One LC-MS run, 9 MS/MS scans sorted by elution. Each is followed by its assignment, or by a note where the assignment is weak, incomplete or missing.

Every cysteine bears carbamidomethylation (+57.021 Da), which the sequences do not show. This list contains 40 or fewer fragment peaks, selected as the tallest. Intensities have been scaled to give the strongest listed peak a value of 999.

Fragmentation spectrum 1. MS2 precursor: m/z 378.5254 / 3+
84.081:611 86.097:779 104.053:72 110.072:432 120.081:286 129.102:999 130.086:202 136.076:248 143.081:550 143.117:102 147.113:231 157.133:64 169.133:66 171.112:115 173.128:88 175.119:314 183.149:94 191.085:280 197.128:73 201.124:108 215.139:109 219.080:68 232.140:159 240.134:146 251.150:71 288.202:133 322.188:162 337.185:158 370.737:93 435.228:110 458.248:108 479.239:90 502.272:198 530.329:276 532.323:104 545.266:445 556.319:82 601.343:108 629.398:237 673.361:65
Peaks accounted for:
175.12	y1 +R
232.14	y2 +G
545.27	y5 +PTD
673.36	y6 +K
337.19	y6(2+)
458.25	y8(2+) +LE
219.08	b2 +SM
191.09	a2
502.27	internal MLEK
84.08	Imm-K-NH3
86.10	Imm-L/I
104.05	Imm-M
Candidate: SMLEKPTDGR (confidence 99%)
Formula: C46H80N14O17S
Protein: Angiotensin-converting enzyme (Ace, P09470)
Taxon: Mus musculus

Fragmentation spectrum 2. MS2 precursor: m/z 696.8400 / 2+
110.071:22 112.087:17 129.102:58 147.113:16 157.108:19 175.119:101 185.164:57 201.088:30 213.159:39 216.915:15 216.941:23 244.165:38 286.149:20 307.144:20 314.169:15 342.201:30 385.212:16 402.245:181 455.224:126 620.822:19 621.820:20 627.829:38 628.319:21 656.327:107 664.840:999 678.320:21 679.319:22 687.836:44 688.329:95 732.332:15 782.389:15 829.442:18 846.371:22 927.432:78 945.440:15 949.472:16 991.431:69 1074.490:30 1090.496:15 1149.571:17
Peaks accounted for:
175.12	y1 +R
402.25	y3 +VQ
991.43	b9
1090.50	b10 +V
157.11	y1-H2O
286.15	y2-NH3
927.43	b9-CH4SO
664.84	p-CH4SO(2+)
687.84	p-H2O(2+)
688.33	p-NH3(2+)
112.09	Imm-R-NH3
Candidate: RMM(ox)EVAAADVQR (confidence 50%); or RM(ox)MEVAAADVQR (confidence 40%)
The fragments leave the site open.
Protein: Cytosolic non-specific dipeptidase (Cndp2, Q9D1A2)
Taxon: Mus musculus

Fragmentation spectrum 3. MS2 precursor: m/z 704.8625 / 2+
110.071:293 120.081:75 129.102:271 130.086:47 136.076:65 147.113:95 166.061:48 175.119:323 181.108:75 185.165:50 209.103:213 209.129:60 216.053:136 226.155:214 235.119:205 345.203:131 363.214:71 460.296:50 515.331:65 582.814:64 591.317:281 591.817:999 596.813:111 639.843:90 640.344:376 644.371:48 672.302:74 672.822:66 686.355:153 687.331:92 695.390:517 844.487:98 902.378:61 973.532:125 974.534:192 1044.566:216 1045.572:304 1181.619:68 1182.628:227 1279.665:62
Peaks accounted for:
175.12	y1 +R
136.08	Imm-Y
Candidate: SRELYLQEQSR (confidence 60%); or KPNAETAVASEYK with an M+1 precursor (confidence 5%)
The evidence is split between these peptides.
Likely also present: KPHAESLELQVR, 2+, precursor 703.89. Ions: b2 226.16, b3 363.21, y4 515.33, y5 644.37, y7 844.49, y8 973.53, y9 1044.57, y10 1181.62

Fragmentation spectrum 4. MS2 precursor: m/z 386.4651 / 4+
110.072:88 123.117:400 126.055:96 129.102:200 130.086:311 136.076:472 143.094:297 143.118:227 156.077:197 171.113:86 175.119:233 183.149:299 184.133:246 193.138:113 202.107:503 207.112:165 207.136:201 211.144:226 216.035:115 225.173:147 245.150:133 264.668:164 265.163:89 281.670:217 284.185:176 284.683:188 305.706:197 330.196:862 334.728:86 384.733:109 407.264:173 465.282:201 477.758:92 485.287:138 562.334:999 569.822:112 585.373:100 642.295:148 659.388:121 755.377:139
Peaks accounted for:
175.12	y1 +R
642.30	y6
755.38	y7 +L
477.76	y9(2+) +AK
569.82	y11(2+) +AL
207.11	a2
110.07	Imm-H
136.08	Imm-Y
Candidate: AYGLALAKLGHASDR (confidence 90%)
Formula: C68H111N21O20
Protein: Transketolase (Tkt, P40142)
Taxon: Mus musculus

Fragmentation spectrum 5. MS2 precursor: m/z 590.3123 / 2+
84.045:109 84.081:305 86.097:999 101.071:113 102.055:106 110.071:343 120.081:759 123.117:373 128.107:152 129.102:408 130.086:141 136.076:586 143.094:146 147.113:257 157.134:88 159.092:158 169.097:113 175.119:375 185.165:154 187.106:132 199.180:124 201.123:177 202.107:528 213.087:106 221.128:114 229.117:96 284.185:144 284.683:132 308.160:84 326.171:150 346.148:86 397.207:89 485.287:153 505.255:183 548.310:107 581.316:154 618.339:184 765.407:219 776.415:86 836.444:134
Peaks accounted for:
175.12	y1 +R
505.26	y4 +AQM
618.34	y5 +I
765.41	y6 +F
836.44	y7 +A
213.09	b2-H2O
326.17	b3-H2O
397.21	b4-H2O
102.06	a1
84.05	Imm-E-H2O
86.10	Imm-L/I
101.07	Imm-Q
120.08	Imm-F
Candidate: ETLAFIAQMR (confidence 99%)
Formula: C52H86N14O15S
Protein: ATP-binding cassette sub-family G member 8 (Abcg8, Q9DBM0)
Taxon: Mus musculus

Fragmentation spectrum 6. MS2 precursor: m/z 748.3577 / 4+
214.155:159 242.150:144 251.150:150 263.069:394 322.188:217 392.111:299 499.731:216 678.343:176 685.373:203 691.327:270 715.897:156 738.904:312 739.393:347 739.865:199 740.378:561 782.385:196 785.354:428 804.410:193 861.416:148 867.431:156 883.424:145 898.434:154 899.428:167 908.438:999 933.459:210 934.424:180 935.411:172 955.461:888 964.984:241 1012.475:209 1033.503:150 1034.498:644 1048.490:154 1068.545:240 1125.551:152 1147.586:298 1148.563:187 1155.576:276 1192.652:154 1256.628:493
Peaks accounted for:
691.33	y6
804.41	y7 +L
933.46	y8 +E
1034.50	y9 +T
1147.59	y10 +L
678.34	y12(2+) +AH
908.44	y16(2+)
964.98	y17(2+) +L
1033.50	y18(2+) +H
263.07	b2 +M(ox)D
392.11	b3 +E
899.43	y16-H2O(2+)
322.19	internal AHL
Candidate: M(ox)DEYVASLHLPTFDAHLTELTDEQAK (confidence 90%)
Formula: C131H200N32O46S
Protein: Putative adenosylhomocysteinase 3 (Ahcyl2, Q68FL4)
Taxon: Mus musculus

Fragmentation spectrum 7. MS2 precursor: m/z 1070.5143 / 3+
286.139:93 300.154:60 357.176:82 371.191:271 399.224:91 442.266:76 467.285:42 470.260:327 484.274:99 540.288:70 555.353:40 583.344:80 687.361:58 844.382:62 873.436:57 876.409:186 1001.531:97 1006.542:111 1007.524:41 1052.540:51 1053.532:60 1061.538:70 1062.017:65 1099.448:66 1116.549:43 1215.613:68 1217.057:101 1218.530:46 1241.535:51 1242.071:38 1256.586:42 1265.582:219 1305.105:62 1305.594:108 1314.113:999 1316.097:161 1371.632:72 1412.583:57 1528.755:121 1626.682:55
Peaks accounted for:
540.29	y4
687.36	y5 +F
873.44	y6 +W
1001.53	y7 +K
1116.55	y8 +D
1215.61	y9 +V
1528.76	y12 +PTD
1217.06	y20(2+)
1265.58	y21(2+) +P
1314.11	y22(2+) +P
399.22	b4
470.26	b5 +A
583.34	b6 +L
1256.59	y21-H2O(2+)
1305.11	y22-H2O(2+)
1305.59	y22-NH3(2+)
442.27	a5
555.35	a6
286.14	internal VDA
300.15	internal DAL
Candidate: AIVDALPPPCESACSLPTDVDKWFHQQK (confidence 90%)
Formula: C142H217N37O44S2
Protein: Inorganic pyrophosphatase (Ppa1, Q9D819)
Taxon: Mus musculus

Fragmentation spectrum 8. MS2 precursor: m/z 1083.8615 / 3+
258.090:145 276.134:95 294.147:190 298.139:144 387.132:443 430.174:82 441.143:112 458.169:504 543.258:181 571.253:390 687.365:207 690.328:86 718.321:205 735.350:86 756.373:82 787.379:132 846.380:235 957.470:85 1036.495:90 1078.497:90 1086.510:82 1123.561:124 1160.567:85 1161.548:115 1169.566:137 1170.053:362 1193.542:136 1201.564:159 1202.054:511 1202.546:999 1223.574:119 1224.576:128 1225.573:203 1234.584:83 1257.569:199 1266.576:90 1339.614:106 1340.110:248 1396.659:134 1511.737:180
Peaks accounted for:
687.37	y6
1123.56	y10
1511.74	y13 +PYQ
756.37	y13(2+)
1234.58	y11-NH3
1396.66	y12-H2O
787.38	b13-H2O(2+)
Candidate: FNVLHWHIVDDQSFPYQSTTFPELSNK (confidence 60%)

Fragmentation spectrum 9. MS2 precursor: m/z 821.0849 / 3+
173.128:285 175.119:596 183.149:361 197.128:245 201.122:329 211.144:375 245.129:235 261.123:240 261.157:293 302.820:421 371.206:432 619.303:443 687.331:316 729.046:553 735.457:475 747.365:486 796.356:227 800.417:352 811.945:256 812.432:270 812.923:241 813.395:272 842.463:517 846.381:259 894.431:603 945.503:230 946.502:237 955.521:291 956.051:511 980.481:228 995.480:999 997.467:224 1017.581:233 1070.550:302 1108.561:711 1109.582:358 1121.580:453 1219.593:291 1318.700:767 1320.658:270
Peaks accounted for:
175.12	y1 +R
619.30	y5
747.37	y6 +Q
894.43	y7 +F
995.48	y8 +T
1108.56	y9 +L
1318.70	y11 +PL
371.21	b3 +ALW
980.48	y17-H2O(2+)
997.47	b9-H2O
Candidate: ALWLSDNQSQPLLTFQTDIDR (confidence 90%)
Formula: C109H169N29O36
Protein: Leucine-rich repeat-containing protein 1 (Lrrc1, Q80VQ1)
Taxon: Mus musculus

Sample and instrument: Sampled organism(s): Mus musculus. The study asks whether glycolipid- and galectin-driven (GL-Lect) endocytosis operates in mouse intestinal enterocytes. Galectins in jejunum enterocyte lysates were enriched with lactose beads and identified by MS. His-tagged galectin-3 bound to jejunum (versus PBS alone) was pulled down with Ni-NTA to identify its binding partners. Protein cleavage by trypsin. Dissociation method: HCD.